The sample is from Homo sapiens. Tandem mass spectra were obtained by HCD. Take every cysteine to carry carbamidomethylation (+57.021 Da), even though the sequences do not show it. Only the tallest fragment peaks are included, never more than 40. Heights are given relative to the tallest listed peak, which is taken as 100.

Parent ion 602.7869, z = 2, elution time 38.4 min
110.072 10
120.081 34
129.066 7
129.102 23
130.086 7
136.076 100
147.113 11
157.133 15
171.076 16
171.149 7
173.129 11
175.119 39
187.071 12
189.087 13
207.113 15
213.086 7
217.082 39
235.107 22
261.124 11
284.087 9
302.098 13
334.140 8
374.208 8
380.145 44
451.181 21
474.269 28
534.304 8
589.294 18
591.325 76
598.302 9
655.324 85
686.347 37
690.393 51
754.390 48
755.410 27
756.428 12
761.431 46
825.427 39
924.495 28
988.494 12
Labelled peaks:
mz,ion
136.076,imm. Y
175.119,y1
189.087,a2
207.113,internal YA-28
217.082,b2
235.107,internal YA
380.145,b3
451.181,b4
534.304,y4-64
591.325,y5-64
598.302,y4
655.324,y5
690.393,y6-64
754.390,y6
761.431,y7-64
825.427,y7
924.495,y8-64
988.494,y8
ID: TDYAVGYM(ox)LR
Assignment confidence: 99%
Also possible: -
Calculated mass: 1203.5594 Da; Mass error: -0.1 ppm; Share of listed intensity explained: 68%; Bonds covered: 6 of 9; Protein: Chitinase-3-like protein 1 (CHI3L1, P36222); Protein's organism: Homo sapiens; Observed mass: 1203.559 Da